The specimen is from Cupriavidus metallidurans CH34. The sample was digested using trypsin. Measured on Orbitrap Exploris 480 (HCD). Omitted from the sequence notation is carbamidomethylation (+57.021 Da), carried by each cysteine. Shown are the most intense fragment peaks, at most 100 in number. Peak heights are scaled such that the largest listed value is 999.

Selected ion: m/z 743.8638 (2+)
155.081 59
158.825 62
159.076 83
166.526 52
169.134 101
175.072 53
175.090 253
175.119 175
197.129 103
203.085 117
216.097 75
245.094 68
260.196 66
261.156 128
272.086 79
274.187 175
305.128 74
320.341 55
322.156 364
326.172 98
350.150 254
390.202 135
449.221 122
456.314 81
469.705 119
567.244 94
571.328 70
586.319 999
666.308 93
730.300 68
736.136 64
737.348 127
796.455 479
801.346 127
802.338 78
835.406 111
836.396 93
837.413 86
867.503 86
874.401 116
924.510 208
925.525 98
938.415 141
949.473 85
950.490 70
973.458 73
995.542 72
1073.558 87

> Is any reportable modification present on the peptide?
Nope.

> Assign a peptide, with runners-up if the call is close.
* AMSDSAGAPIPVEGGK (99%)

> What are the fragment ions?
y6 at 586.319, y8 at 796.455, a2 at 175.090, y10 at 924.510, y4 at 390.202, y3 at 261.156, b2 at 203.085, internal PVE at 326.172, y9 at 867.503, internal SAG at 216.097, y11 at 995.542

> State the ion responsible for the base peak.
The ion observed at m/z 586.319 is y6. It represents the last 6 residues (PVEGGK), charge 1+.

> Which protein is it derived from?
Periplasmic or secreted protein (Rmet_2793, Q1LJL0), residues 199 to 214.

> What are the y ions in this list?
y3, y4, y6, y8, y9, y10 and y11.